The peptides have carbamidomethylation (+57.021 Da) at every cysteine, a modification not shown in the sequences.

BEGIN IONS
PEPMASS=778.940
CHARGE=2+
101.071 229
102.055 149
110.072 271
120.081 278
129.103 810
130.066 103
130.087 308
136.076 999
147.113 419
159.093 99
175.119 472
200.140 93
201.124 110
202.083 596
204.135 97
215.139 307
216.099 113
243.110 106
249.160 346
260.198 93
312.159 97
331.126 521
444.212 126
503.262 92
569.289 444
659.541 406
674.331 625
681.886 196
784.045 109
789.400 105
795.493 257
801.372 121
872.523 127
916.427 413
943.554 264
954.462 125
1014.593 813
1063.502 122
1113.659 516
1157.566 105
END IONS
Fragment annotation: y1 at 147.11, y7 at 872.52, y8 at 943.55, y9 at 1014.59, y10 at 1113.66, b2 at 202.08, b3 at 331.13, b4 at 444.21, y1-H2O at 129.10, y1-NH3 at 130.09, immonium Q at 101.07, immonium E at 102.06
Proposed peptide: NSELVAAIIQENKK
Confidence: strong
Modifications: none | Elemental formula: C67H117N19O23 | Theoretical neutral mass: 1555.8570 Da | Matched intensity: 42% | Bonds covered: 7 of 13 | Protein: Flagellar attachment zone protein 1 conserved domain-containing protein (Tb04.29M18.730, Q583I7) | Protein positions: 260-273 | Observed mass: 1555.865 Da | Stretches of unproven order: N1-S2, I8-K13

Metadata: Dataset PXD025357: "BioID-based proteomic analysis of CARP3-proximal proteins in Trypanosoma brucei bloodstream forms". The specimen is from Trypanosoma brucei. The study asks which proteins lie close to the flagellar tip protein CARP3, which is needed for social motility and tsetse fly salivary gland colonization in Trypanosoma brucei. Digestion of the proteins employed trypsin. The spectra were recorded on Q Exactive. These are deconvoluted peaks, so an ion of higher charge, the precursor included, can appear at its 1+ m/z.